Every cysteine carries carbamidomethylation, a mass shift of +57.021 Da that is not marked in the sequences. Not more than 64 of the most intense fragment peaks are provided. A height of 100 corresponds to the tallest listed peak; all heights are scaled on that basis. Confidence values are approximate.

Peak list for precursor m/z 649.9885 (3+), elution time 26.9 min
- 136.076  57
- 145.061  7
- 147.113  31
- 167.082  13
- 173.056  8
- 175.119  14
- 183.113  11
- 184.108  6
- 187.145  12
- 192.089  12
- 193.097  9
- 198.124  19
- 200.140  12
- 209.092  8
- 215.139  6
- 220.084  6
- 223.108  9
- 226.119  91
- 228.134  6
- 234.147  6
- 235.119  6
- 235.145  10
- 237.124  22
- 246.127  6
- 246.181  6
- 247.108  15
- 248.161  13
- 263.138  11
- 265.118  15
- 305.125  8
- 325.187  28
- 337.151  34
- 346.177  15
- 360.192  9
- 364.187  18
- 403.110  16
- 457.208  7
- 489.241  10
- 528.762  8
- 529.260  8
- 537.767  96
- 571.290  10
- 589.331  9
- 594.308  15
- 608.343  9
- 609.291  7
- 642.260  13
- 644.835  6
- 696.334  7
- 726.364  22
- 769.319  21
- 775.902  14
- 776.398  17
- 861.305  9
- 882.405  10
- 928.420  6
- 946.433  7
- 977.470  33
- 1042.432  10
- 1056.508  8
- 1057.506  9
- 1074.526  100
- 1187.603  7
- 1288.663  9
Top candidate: [Carbamyl]-EPQVYTLPPSREEMTK
How sure: confident, 99%
Chemical formula: C84H134N22O29S | Precursor mass error: +1.5 ppm | Stretches of unproven order: P2-Q3, P9-M14
Marked peaks:
m/z 136.08: immonium Y
m/z 145.06: a1
m/z 147.11: y1
m/z 173.06: b1
m/z 187.15: int(TL-CO)
m/z 198.12: int(PQ-CO)
m/z 200.14: int(QV-CO)
m/z 215.14: int(TL)
m/z 226.12: int(PQ)
m/z 228.13: int(QV)
m/z 235.15: int(VY-CO)
m/z 237.12: int(YT-CO)
m/z 247.11: int(YT-H2O)
m/z 248.16: y2
m/z 263.14: int(VY)
m/z 265.12: int(YT)
m/z 325.19: int(PQV)
m/z 346.18: int(VYT-H2O)
m/z 364.19: int(VYT)
m/z 489.24: y8^2+
m/z 528.76: y9-H2O^2+
m/z 529.26: y9-H2O^2+ M+1
m/z 537.77: y9^2+
m/z 594.31: y10^2+
m/z 644.84: y11^2+
m/z 696.33: int(PPSREE)
m/z 726.36: y12^2+
m/z 775.90: y13^2+
m/z 776.40: y13^2+ M+1
m/z 977.47: y8
m/z 1056.51: y9-H2O
m/z 1057.51: y9-NH3
m/z 1074.53: y9
m/z 1187.60: y10
m/z 1288.66: y11

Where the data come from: Species: Homo sapiens. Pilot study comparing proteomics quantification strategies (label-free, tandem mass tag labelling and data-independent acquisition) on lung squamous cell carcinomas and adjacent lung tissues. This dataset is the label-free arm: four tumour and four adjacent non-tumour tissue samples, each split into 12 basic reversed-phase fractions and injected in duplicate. Sample conditions: material: lung tissue; clinical group: lung squamous cell carcinoma tumor; method: label-free LC-MS/MS, Q Exactive, basic reversed-phase fractionation; fraction: bRPLC fraction 07. Enzyme used for proteolysis: trypsin. For these spectra the fragmentation method was HCD.